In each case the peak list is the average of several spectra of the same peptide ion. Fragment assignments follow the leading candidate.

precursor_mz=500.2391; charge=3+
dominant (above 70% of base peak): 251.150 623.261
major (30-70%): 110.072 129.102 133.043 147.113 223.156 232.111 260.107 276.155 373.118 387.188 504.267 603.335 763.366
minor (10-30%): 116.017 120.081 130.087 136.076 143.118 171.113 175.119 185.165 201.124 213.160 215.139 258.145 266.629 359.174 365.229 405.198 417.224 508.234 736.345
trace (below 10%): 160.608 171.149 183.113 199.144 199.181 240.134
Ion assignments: y1 147.11 | y2 276.16 | y3 405.20 | y4 504.27 | y5 603.34 | y6 763.37 | b2 251.15 | b4 508.23 | b5 623.26 | b6 736.35 | y1-18 129.10 | y1-17 130.09 | y2-18 258.15 | y3-18 387.19 | a2 223.16 | internal VV-28 171.15 | internal VV 199.14 | internal C[Carbamidomethyl]V-28 232.11 | internal C[Carbamidomethyl]V 260.11 | internal C[Carbamidomethyl]VV 359.17 | internal PC[Carbamidomethyl]D 373.12 | Imm-H 110.07 | Imm-C(cam) 133.04
Peptide call: HLPC[Carbamidomethyl]DIC[Carbamidomethyl]VVEEK
Chance of being right: 0.99
Calculated mass: 1497.6956 Da
Bond coverage: 9 of 11
Organism: Escherichia coli
Stretches of unproven order: H1-L2, P3-C4

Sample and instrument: Sample origin: Escherichia coli. Frag. method: HCD.